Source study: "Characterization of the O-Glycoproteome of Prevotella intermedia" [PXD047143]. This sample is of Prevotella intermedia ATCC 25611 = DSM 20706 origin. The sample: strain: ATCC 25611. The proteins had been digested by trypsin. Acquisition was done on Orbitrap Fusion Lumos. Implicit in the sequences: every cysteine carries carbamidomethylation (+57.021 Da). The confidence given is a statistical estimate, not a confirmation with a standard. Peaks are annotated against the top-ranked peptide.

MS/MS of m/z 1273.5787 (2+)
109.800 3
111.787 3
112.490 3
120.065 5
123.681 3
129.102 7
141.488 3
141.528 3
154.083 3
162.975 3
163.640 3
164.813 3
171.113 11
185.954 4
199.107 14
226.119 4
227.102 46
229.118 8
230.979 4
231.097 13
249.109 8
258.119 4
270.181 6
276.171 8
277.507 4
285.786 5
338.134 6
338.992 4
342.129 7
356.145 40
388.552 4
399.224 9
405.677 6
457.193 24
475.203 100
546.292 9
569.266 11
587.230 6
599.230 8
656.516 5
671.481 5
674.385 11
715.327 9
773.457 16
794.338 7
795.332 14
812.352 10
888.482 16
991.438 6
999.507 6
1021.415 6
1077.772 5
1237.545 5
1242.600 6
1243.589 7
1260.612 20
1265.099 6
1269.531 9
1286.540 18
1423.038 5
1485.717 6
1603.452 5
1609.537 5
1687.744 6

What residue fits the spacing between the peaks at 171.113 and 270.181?
The residue mass of valine (V) is 99.068, which matches the gap of 99.068.

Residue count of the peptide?
Length: 23 residues.

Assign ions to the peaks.
120.07 y(1), 249.11 y(2), 475.20 y(4), 1286.54 y(12), 171.11 b(2), 270.18 b(3), 399.22 b(4), 546.29 b(5), 674.39 b(6), 773.46 b(7), 888.48 b(8), 1260.61 b(11), 1485.72 b(13), 231.10 y(2)-H2O, 457.19 y(4)-H2O, 1269.53 y(12)-NH3, 999.51 b(9)-H2O, 1242.60 b(11)-H2O, 1243.59 b(11)-NH3, 199.11 internal EP-CO, 226.12 internal PQ, 227.10 internal EP, 229.12 internal VE, 276.17 internal FK, 338.13 internal EPE-H2O, 356.15 internal EPE, 569.27 internal PQTNQ

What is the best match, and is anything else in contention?
AVVEFKVDENEPQTNQGGEPEET
Confidence in the match: very strong, 99%

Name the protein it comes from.
Uncharacterized protein (CTM62_04160, A0A2D3L603), residues 168 to 190; the same sequence is also encoded elsewhere (other genes: 6).

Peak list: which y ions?
y1, y2, y4 and y12.

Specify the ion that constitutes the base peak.
The ion y(4) accounts for m/z 475.203: the last 4 residues (PEET), charge 1+.